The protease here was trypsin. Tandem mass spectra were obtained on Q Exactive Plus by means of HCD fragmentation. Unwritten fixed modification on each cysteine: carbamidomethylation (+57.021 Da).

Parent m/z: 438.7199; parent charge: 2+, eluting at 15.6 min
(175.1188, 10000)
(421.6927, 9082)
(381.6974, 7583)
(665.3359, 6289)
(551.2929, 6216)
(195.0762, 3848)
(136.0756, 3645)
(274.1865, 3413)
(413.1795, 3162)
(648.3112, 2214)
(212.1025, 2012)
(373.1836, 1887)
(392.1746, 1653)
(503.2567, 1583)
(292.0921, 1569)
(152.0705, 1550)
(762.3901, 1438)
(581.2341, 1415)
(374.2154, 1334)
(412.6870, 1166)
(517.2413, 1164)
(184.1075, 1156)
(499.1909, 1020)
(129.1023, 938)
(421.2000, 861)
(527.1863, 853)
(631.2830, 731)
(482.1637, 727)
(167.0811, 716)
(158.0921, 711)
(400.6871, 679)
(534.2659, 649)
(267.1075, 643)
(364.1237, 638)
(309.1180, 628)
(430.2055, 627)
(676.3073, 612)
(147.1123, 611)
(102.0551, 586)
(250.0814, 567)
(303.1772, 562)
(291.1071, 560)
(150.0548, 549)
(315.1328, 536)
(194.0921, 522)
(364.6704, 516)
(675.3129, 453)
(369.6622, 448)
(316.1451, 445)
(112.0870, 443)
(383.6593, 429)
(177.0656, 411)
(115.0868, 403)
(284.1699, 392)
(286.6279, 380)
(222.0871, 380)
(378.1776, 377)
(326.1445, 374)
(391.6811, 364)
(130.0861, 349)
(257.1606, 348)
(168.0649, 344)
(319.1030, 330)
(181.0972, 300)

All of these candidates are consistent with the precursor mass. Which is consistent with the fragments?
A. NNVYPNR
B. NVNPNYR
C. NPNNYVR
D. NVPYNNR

C. The number of matched b and y ions is 3 for A, 3 for B, 8 for C and 3 for D.

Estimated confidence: 99%
Identified fragments:
* 175.1188 = y1
* 274.1865 = y2
* 551.2929 = y4
* 665.3359 = y5
* 762.3901 = y6
* 381.6974 = y6²⁺
* 212.1025 = b2
* 326.1445 = b3
* 158.0921 = y1-NH3
* 257.1606 = y2-NH3
* 534.2659 = y4-NH3
* 648.3112 = y5-NH3
* 373.1836 = y6-NH3²⁺
* 194.0921 = b2-H2O
* 195.0762 = b2-NH3
* 309.1180 = b3-NH3
* 184.1075 = a2
* 430.2055 = precursor-NH3²⁺
* 112.0870 = imm R-NH3
* 136.0756 = imm Y